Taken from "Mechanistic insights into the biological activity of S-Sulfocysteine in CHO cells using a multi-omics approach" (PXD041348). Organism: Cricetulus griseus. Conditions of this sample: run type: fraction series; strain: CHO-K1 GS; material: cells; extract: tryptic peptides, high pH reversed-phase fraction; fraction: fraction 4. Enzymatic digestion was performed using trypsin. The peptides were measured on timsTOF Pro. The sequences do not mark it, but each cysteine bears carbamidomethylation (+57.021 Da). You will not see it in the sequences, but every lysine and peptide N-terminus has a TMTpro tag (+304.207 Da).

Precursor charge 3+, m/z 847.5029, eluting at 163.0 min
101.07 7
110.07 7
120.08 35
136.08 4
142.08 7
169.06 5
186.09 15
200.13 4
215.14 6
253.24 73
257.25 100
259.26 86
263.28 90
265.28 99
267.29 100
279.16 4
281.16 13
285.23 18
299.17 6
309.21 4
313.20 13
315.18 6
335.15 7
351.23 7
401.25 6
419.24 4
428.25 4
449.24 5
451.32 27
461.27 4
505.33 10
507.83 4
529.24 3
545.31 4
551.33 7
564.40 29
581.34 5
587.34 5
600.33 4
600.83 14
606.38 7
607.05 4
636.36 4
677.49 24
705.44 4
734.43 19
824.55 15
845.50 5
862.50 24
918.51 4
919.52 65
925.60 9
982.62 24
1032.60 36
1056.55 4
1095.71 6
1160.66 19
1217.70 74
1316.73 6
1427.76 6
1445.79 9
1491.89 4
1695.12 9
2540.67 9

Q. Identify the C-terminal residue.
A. That is lysine (K).

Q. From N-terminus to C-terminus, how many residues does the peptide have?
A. A total of 18 residues.

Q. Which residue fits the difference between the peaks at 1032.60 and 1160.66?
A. The spacing of 128.06 matches glutamine (Q), whose residue mass is 128.06.

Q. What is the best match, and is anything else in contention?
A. SLTQQGLQGVELGTFLIK (prob. 0.99)

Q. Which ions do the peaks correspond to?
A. imm(F) (120.08) | y1 (451.32) | b2 (505.33) | y2 (564.40) | b3 (606.38) | y3 (677.49) | b4 (734.43) | y4 (824.55) | b5 (862.50) | b6 (919.52) | y5 (925.60) | y6 (982.62) | b7 (1032.60) | y7 (1095.71) | b8 (1160.66) | b9 (1217.70) | b10 (1316.73) | b11-H2O (1427.76) | b11 (1445.79) | y11-NH3 (1491.89)

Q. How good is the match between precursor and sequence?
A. Error -0.1 ppm vs. calculated m/z 847.5030.

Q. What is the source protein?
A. Malonyl-CoA decarboxylase, mitochondrial (Mlycd, A0A3L7HTW1), residues 291 to 308.